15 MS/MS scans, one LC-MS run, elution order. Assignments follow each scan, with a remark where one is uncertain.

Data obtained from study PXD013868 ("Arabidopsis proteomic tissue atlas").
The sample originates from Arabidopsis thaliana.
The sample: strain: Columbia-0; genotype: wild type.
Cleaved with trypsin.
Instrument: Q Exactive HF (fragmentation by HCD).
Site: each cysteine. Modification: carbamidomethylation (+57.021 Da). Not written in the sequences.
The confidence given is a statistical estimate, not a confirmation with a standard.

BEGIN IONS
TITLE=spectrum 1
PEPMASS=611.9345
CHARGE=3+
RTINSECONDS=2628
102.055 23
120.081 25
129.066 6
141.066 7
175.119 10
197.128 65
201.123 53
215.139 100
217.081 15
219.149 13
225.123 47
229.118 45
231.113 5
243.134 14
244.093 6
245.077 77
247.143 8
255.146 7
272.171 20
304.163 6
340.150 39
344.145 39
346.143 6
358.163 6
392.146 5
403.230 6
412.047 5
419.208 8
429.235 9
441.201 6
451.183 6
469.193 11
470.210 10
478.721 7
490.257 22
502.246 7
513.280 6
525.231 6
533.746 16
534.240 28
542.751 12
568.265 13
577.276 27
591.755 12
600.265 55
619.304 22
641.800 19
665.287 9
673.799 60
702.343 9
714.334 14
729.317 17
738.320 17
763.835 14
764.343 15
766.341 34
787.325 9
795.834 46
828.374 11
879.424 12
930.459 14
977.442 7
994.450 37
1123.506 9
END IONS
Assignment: ELDEFDQQNHSAM[Oxidation]PR via the M+1 peak
Chance of being right: 0.99
Next best: none in contention
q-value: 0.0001
Neutral mass: 1832.782 Da (M+1 peak)
Marked peaks: 102.055 is a1, 120.081 is imm F, 175.119 is y1, 201.123 is internal-LD-CO, 215.139 is a2, 217.081 is internal-DE-CO, 225.123 is b2-H2O, 229.118 is internal-LD, 243.134 is b2, 244.093 is internal-DQ, 245.077 is internal-DE, 255.146 is y2-NH3, 272.171 is y2, 340.150 is b3-H2O, 358.163 is b3, 392.146 is internal-DEF, 419.208 is y3, 469.193 is b4-H2O, 470.210 is y8-NH3^2, 478.721 is y8^2, 513.280 is y5-CH4SO, 533.746 is y9-H2O^2, 534.240 is y9-NH3^2, 542.751 is y9^2, 568.265 is y10-CH4SO^2, 577.276 is y5, 591.755 is y10-NH3^2, 600.265 is y10^2, 641.800 is y11-CH4SO^2, 665.287 is y11-NH3^2, 673.799 is y11^2, 714.334 is y6, 729.317 is y12-H2O^2, 738.320 is y12^2, 763.835 is y13-CH4SO^2, 764.343 is y13-CH4SO^2 isotope, 787.325 is y13-NH3^2, 795.834 is y13^2, 828.374 is y7

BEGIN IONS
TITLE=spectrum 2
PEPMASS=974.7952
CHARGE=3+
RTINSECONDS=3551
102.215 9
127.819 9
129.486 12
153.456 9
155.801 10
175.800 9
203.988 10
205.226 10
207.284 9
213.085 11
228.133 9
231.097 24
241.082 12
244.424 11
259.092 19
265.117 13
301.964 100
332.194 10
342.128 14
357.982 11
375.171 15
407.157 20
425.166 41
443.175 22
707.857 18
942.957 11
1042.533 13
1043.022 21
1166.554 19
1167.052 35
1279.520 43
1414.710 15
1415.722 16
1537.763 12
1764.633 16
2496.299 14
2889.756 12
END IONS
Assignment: EETTETM[Oxidation]AQVEELPEEGTKNEVVQGK via the M+1 peak
Chance of being right: 0.60
Next best: none in contention
Neutral mass: 2921.364 Da (M+1 peak)
Marked peaks: 231.097 is a2, 241.082 is b2-H2O, 259.092 is b2, 332.194 is y3, 342.128 is b3-H2O, 443.175 is b4-H2O, 707.857 is y13^2, 1042.533 is y19^2, 1166.554 is y21^2, 1167.052 is y21^2 isotope, 1414.710 is y13, 1415.722 is y13 isotope

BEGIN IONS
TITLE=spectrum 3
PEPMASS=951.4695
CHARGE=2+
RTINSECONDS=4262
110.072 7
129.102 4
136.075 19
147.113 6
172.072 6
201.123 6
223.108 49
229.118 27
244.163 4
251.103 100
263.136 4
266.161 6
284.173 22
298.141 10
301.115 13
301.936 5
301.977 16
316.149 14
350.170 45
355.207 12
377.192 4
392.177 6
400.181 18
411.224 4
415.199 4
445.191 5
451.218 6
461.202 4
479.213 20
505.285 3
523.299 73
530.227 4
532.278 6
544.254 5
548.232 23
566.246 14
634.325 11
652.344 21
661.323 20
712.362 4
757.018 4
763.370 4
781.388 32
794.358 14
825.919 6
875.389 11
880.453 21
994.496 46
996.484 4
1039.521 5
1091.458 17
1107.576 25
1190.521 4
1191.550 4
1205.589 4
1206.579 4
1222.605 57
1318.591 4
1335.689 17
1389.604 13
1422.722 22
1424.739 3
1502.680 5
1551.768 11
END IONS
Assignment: SYVESIDLNVEEPAAHK via the M+1 peak
Chance of being right: 0.99
Next best: none in contention
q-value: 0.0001
Neutral mass: 1900.924 Da (M+1 peak)
Marked peaks: 110.072 is imm H, 129.102 is y1-H2O, 136.075 is imm Y, 147.113 is y1, 201.123 is internal-SI, 223.108 is a2, 229.118 is internal-VE, 251.103 is b2, 266.161 is y2-H2O, 284.173 is y2, 298.141 is internal-EPA, 316.149 is internal-VES, 350.170 is b3, 355.207 is y3, 377.192 is internal-PAAH, 445.191 is internal-ESID, 451.218 is a4, 461.202 is b4-H2O, 479.213 is b4, 523.299 is y5, 548.232 is b5-H2O, 566.246 is b5, 634.325 is y6-H2O, 652.344 is y6, 661.323 is b6-H2O, 763.370 is y7-H2O, 781.388 is y7, 794.358 is b7, 825.919 is y15^2, 880.453 is y8, 994.496 is y9, 1107.576 is y10, 1205.589 is y11-NH3, 1222.605 is y11, 1335.689 is y12, 1422.722 is y13, 1551.768 is y14

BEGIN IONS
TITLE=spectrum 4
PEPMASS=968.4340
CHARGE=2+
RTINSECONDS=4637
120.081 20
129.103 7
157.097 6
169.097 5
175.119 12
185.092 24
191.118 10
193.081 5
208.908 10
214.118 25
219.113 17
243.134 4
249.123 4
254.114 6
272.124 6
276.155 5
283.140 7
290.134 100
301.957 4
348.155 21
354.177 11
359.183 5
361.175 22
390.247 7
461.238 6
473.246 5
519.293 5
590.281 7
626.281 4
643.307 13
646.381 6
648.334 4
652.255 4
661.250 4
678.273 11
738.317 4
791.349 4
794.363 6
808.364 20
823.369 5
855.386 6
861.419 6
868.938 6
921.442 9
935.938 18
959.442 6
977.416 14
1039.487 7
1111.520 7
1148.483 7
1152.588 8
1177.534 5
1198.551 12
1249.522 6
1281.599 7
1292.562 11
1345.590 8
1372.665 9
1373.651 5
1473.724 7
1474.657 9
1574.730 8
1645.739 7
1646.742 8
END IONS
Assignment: DDFSNVLKEEDPANAPSS via the M+1 peak
Chance of being right: 0.90
Next best: none in contention
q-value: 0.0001
Neutral mass: 1934.853 Da (M+1 peak)
Marked peaks: 120.081 is imm F, 193.081 is y2, 272.124 is y3-H2O, 283.140 is internal-PAN, 290.134 is y3, 354.177 is internal-PANA, 361.175 is y4, 626.281 is y7-NH3, 643.307 is y7, 661.250 is b6-NH3, 678.273 is b6, 791.349 is b7, 823.369 is b15^2, 1177.534 is b10, 1292.562 is b11, 1645.739 is b15, 1646.742 is b15 isotope

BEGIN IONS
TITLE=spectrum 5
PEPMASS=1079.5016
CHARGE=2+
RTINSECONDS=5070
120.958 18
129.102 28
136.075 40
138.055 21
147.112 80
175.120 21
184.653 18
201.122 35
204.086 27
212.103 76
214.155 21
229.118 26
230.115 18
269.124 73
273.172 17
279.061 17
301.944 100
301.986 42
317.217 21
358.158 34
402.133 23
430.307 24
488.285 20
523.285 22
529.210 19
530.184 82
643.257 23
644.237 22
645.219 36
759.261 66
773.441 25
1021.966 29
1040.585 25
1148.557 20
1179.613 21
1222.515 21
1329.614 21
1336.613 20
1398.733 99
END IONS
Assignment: NPGMEDDPTCGPIIDDIAVK via the M+1 peak
Chance of being right: 0.99
Next best: none in contention
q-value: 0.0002
Neutral mass: 2156.989 Da (M+1 peak)
Marked peaks: 129.102 is y1-H2O, 147.112 is y1, 201.122 is internal-ID-CO, 212.103 is b2, 229.118 is internal-ID, 269.124 is b3, 317.217 is y3, 430.307 is y4, 529.210 is b5, 644.237 is b6, 645.219 is internal-PGMEDD, 759.261 is b7, 773.441 is y7, 1021.966 is y19^2, 1040.585 is y10, 1398.733 is y13

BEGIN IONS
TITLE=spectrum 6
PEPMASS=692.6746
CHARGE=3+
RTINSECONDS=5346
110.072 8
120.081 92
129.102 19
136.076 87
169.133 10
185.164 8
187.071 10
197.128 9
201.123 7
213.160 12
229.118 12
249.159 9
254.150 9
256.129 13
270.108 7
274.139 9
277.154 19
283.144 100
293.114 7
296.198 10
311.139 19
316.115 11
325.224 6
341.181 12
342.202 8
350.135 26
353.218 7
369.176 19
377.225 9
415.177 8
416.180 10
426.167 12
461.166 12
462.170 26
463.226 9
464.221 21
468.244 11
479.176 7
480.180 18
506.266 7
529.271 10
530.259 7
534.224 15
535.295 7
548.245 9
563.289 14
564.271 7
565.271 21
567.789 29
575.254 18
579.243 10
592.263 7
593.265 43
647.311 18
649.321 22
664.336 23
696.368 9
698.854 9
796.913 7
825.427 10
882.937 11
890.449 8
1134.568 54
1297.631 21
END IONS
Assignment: FYDGPVVYPFGHGLSYTR via the M+1 peak
Chance of being right: 0.90
Next best: none in contention
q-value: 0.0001
Neutral mass: 2075.002 Da (M+1 peak)
Marked peaks: 110.072 is imm H, 120.081 is imm F, 136.076 is imm Y, 169.133 is internal-PV-CO, 197.128 is internal-PV, 201.123 is internal-LS, 254.150 is internal-GPV, 270.108 is internal-DGP, 283.144 is a2, 296.198 is internal-PVV, 311.139 is b2, 353.218 is internal-GPVV, 369.176 is internal-DGPV, 426.167 is b3, 567.789 is y10^2, 649.321 is y11^2, 696.368 is y6, 698.854 is y12^2, 796.913 is y14^2, 825.427 is y15^2, 882.937 is y16^2, 890.449 is y8, 1134.568 is y10, 1297.631 is y11

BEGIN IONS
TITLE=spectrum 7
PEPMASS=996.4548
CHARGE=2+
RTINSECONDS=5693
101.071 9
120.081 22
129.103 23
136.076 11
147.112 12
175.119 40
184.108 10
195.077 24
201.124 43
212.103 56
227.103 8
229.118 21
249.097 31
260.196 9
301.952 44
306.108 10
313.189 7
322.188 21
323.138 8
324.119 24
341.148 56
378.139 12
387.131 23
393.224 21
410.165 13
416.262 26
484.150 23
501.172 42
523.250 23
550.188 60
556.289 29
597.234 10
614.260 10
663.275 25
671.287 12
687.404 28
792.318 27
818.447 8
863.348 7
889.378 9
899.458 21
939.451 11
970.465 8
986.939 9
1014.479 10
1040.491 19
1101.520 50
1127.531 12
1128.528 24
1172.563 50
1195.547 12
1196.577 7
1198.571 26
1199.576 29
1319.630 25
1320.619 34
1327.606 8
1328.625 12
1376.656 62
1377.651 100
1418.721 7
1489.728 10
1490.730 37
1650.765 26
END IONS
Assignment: NPECLGFASDTEIYAFR via the M+2 peak
Chance of being right: 0.99
Next best: none in contention
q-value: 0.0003
Neutral mass: 1990.895 Da (M+2 peak)
Marked peaks: 120.081 is imm F, 136.076 is imm Y, 175.119 is y1, 184.108 is a2, 195.077 is b2-NH3, 212.103 is b2, 227.103 is internal-PE, 322.188 is y2, 323.138 is b3-H2O, 324.119 is b3-NH3, 341.148 is b3, 387.131 is internal-PEC, 393.224 is y3, 484.150 is b4-NH3, 501.172 is b4, 556.289 is y4, 597.234 is b5-NH3, 614.260 is b5, 671.287 is b6, 889.378 is b8, 899.458 is y7, 986.939 is precursor-NH3^2, 1014.479 is y8, 1101.520 is y9, 1172.563 is y10, 1319.630 is y11, 1376.656 is y12, 1377.651 is y12 isotope, 1489.728 is y13, 1490.730 is y13 isotope

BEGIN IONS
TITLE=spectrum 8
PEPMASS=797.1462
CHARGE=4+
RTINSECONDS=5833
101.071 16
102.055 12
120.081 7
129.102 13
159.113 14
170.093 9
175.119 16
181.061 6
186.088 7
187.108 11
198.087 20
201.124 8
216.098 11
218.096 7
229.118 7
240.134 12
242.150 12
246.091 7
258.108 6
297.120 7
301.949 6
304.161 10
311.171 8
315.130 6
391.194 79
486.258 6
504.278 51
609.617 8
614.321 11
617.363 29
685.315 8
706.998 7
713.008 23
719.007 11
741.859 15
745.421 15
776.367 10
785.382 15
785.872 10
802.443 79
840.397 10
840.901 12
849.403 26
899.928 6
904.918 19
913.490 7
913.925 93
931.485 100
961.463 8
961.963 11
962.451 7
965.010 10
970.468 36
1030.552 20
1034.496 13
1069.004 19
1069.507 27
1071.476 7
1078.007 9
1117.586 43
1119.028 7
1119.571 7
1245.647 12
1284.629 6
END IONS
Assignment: EKIDEVNSSHTELSQELQSVEGQLISER via the M+1 peak
Chance of being right: 0.98
Next best: none in contention
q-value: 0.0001
Neutral mass: 3184.556 Da (M+1 peak)
Marked peaks: 101.071 is imm Q, 102.055 is a1, 159.113 is internal-SV-CO, 175.119 is y1, 186.088 is internal-GQ, 187.108 is internal-SV, 198.087 is internal-SQ-H2O, 201.124 is internal-LS, 216.098 is internal-SQ, 229.118 is internal-ID, 240.134 is b2-H2O, 242.150 is internal-LQ, 258.108 is internal-QE, 297.120 is internal-EGQ-H2O, 304.161 is y2, 315.130 is internal-EGQ, 391.194 is y3, 486.258 is b4, 504.278 is y4, 609.617 is b16^3, 614.321 is y11-H2O^2, 617.363 is y5, 685.315 is b12^2, 719.007 is b19^3, 741.859 is b13^2, 745.421 is y6, 776.367 is b14-H2O^2, 785.382 is b14^2, 802.443 is y7, 840.397 is b15-H2O^2, 840.901 is b15-H2O^2 isotope, 849.403 is b15^2, 904.918 is b16-H2O^2, 913.925 is b16^2, 931.485 is y8, 961.463 is b17-H2O^2, 961.963 is b17-H2O^2 isotope, 970.468 is b17^2, 1030.552 is y9, 1034.496 is b18^2, 1069.004 is b19-H2O^2, 1069.507 is b19-NH3^2, 1078.007 is b19^2, 1117.586 is y10, 1119.028 is b20-NH3^2, 1245.647 is y11

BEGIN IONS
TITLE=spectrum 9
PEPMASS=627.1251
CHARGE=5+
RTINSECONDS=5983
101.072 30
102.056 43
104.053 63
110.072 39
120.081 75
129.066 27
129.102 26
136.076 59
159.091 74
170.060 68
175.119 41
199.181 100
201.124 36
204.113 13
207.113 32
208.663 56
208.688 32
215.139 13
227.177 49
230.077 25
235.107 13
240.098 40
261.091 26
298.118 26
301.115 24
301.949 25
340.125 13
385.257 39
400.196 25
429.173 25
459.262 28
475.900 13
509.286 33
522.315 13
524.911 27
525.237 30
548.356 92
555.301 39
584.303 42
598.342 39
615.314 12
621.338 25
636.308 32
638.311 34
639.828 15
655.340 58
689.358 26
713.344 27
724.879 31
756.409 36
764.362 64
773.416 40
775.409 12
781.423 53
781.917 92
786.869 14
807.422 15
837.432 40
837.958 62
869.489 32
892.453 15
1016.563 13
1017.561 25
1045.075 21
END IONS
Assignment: LIENNAMEQADNLLLAHSHFLAYHPLR via the M+1 peak
Chance of being right: 0.95
Next best: none in contention
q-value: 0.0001
Neutral mass: 3130.589 Da (M+1 peak)
Marked peaks: 101.072 is imm Q, 102.056 is imm E, 104.053 is imm M, 110.072 is imm H, 120.081 is imm F, 136.076 is imm Y, 175.119 is y1, 199.181 is a2, 227.177 is b2, 301.115 is internal-ADN, 385.257 is y3, 429.173 is internal-ENNA, 522.315 is y4, 584.303 is b5, 638.311 is b6-NH3, 655.340 is b6, 689.358 is y11^2, 724.879 is y12^2, 756.409 is y6, 781.423 is y13^2, 837.958 is y14^2, 869.489 is y7, 1016.563 is y8, 1017.561 is y8 isotope

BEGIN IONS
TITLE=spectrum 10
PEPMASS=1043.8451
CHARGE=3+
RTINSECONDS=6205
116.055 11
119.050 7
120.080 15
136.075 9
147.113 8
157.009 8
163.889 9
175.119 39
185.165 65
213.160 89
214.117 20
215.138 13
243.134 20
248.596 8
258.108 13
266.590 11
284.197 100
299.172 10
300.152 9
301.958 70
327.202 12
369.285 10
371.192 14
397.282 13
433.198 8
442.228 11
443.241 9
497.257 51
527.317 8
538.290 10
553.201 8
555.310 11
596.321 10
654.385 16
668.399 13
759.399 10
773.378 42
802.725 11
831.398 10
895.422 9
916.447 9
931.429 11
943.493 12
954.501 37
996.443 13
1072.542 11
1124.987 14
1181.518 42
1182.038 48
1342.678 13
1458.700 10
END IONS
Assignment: LVALQEILEECGIGSDASSSDGTLSVGQHR via the M+1 peak
Chance of being right: 0.90
Next best: none in contention
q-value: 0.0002
Neutral mass: 3128.513 Da (M+1 peak)
Marked peaks: 175.119 is y1, 185.165 is a2, 213.160 is b2, 215.138 is internal-TL, 243.134 is internal-EI, 258.108 is internal-QE, 284.197 is b3, 369.285 is a4, 371.192 is internal-LQE, 397.282 is b4, 442.228 is internal-ALQE, 497.257 is y4, 596.321 is y5, 654.385 is b6, 954.501 is y9, 1124.987 is y22^2, 1181.518 is y23^2, 1458.700 is y28^2

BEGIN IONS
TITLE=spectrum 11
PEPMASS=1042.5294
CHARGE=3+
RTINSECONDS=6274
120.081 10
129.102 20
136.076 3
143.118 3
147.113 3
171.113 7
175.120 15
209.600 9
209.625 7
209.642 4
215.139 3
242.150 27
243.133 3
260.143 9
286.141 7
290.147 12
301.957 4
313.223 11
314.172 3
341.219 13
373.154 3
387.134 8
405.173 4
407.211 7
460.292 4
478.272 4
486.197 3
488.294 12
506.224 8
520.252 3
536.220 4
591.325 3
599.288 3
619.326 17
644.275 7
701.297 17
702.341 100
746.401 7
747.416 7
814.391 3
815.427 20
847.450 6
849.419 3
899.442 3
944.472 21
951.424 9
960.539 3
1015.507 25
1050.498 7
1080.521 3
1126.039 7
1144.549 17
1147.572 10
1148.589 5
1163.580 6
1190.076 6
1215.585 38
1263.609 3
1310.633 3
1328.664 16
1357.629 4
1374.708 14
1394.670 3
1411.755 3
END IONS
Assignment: GLAVFMKPPPPEFGGGDVIAEAEIPVTDDR via the M+1 peak
Chance of being right: 0.99
Next best: none in contention
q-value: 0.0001
Neutral mass: 3124.566 Da (M+1 peak)
Marked peaks: 120.081 is imm F, 143.118 is a2, 171.113 is b2, 175.120 is y1, 215.139 is internal-EI-CO, 242.150 is b3, 243.133 is internal-EI, 260.143 is internal-MK, 290.147 is y2, 313.223 is a4, 314.172 is internal-IAE, 341.219 is b4, 405.173 is y3, 407.211 is internal-FMK, 506.224 is y4, 599.288 is y11-H2O^2, 619.326 is b6, 702.341 is y6, 747.416 is b7, 815.427 is y7, 849.419 is b17^2, 944.472 is y8, 1015.507 is y9, 1144.549 is y10, 1215.585 is y11, 1328.664 is y12, 1411.755 is b13

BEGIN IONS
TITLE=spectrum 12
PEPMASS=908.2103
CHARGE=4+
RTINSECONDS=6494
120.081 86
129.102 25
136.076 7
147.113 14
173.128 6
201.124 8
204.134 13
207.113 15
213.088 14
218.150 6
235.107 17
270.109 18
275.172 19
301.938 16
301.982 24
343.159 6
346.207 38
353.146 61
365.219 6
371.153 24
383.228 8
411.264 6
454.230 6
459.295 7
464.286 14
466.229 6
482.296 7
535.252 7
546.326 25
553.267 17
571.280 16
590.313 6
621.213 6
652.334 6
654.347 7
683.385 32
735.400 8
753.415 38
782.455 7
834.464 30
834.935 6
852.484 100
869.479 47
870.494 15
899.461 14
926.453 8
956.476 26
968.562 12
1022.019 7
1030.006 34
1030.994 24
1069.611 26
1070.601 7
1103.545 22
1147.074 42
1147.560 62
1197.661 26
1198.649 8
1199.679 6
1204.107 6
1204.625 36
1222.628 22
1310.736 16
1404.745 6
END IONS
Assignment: APITVGDVVPDGTISFFDENDQLQTVSVHSIAAGK via the M+2 peak
Chance of being right: 0.98
Next best: none in contention
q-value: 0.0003
Neutral mass: 3628.812 Da (M+2 peak)
Marked peaks: 120.081 is imm F, 129.102 is y1-H2O, 147.113 is y1, 173.128 is internal-TV-CO, 201.124 is internal-TV, 204.134 is y2, 207.113 is internal-SF-CO, 213.088 is internal-PD, 235.107 is internal-SF, 270.109 is internal-PDG, 275.172 is y3, 346.207 is y4, 365.219 is b4-H2O, 383.228 is b4, 459.295 is y5, 464.286 is b5-H2O, 482.296 is b5, 546.326 is y6, 654.347 is b7, 683.385 is y7, 735.400 is b8-H2O, 753.415 is b8, 782.455 is y8, 834.464 is b9-H2O, 852.484 is b9, 869.479 is y9, 956.476 is y18^2, 968.562 is y10, 1030.006 is y19^2, 1069.611 is y11, 1103.545 is y20^2, 1147.074 is y21^2, 1197.661 is y12, 1204.625 is b13-H2O, 1222.628 is b13, 1310.736 is y13, 1404.745 is b15-H2O

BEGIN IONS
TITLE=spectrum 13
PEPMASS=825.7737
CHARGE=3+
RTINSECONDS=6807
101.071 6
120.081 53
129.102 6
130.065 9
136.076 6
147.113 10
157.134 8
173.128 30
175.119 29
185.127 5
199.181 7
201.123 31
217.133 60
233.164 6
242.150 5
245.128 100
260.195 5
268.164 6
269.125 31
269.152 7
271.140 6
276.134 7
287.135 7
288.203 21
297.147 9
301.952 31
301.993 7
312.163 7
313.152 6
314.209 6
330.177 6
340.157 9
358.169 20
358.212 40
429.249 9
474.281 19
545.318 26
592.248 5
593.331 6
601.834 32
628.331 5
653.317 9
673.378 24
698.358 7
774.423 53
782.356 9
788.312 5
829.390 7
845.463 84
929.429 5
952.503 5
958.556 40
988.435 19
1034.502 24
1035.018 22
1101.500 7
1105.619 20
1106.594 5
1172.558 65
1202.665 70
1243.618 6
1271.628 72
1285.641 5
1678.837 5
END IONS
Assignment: SLIYSGDHDIAVPFLATQAWIR via the M+2 peak
Chance of being right: 0.99
Next best: none in contention
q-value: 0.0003
Neutral mass: 2474.299 Da (M+2 peak)
Marked peaks: 101.071 is imm Q, 120.081 is imm F, 136.076 is imm Y, 157.134 is internal-IA-CO, 173.128 is a2, 175.119 is y1, 185.127 is internal-IA, 201.123 is b2, 217.133 is internal-PF-CO, 245.128 is internal-PF, 268.164 is internal-AVP, 288.203 is y2, 314.209 is b3, 358.212 is internal-PFL, 429.249 is internal-PFLA, 474.281 is y3, 545.318 is y4, 593.331 is y10-NH3^2, 601.834 is y10^2, 673.378 is y5, 774.423 is y6, 845.463 is y7, 958.556 is y8, 988.435 is b9, 1105.619 is y9, 1172.558 is b11, 1202.665 is y10, 1271.628 is b12

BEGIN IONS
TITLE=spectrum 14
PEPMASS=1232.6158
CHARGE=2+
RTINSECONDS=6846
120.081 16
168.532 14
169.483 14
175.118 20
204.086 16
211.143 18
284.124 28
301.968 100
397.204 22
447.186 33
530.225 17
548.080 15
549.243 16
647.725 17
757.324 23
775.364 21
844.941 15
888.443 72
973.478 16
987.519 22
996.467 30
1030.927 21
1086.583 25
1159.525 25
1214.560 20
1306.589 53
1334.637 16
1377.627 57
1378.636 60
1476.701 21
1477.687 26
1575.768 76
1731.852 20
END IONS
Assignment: LPADYTAGVVVAFYTSNGDVFEK via the M+1 peak
Chance of being right: 0.90
Next best: none in contention
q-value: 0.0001
Neutral mass: 2463.217 Da (M+1 peak)
Marked peaks: 120.081 is imm F, 211.143 is b2, 284.124 is internal-PAD, 397.204 is b4, 447.186 is internal-PADY, 888.443 is b9, 987.519 is b10, 996.467 is y9, 1086.583 is b11, 1159.525 is y10, 1306.589 is y11, 1377.627 is y12, 1378.636 is y12 isotope, 1476.701 is y13, 1575.768 is y14, 1731.852 is y16

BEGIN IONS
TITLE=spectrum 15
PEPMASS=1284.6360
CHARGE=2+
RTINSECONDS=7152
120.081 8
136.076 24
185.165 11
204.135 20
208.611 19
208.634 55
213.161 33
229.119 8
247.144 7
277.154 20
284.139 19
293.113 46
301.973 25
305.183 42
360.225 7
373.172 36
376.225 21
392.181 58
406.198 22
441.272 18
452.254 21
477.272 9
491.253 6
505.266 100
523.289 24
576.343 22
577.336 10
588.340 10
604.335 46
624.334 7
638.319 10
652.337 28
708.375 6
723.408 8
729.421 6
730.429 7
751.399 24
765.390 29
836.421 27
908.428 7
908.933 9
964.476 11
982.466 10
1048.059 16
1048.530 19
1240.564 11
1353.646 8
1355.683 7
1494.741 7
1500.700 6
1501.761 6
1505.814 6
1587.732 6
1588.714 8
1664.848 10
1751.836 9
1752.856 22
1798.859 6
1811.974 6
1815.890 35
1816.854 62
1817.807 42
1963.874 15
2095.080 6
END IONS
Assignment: VLYEVFPMSFLM[Oxidation]EQAGGQAFTGK via the M+2 peak
Chance of being right: 0.90
Next best: none in contention
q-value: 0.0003
Neutral mass: 2567.257 Da (M+2 peak)
Marked peaks: 120.081 is imm F, 136.076 is imm Y, 185.165 is a2, 204.135 is y2, 213.161 is b2, 229.119 is internal-EV, 247.144 is internal-VF, 277.154 is internal-LY, 293.113 is internal-YE, 305.183 is y3, 376.225 is b3, 392.181 is internal-YEV, 406.198 is internal-LYE, 452.254 is y4, 477.272 is a4, 505.266 is b4, 523.289 is y5, 576.343 is a5, 604.335 is b5, 708.375 is y7, 723.408 is a6, 751.399 is b6, 765.390 is y8, 836.421 is y9, 908.428 is y17^2, 908.933 is y17^2 isotope, 964.476 is y10, 1048.530 is b9-H2O, 1240.564 is y12, 1353.646 is y13, 1500.700 is y14, 1587.732 is y15, 1751.836 is y17-CH4SO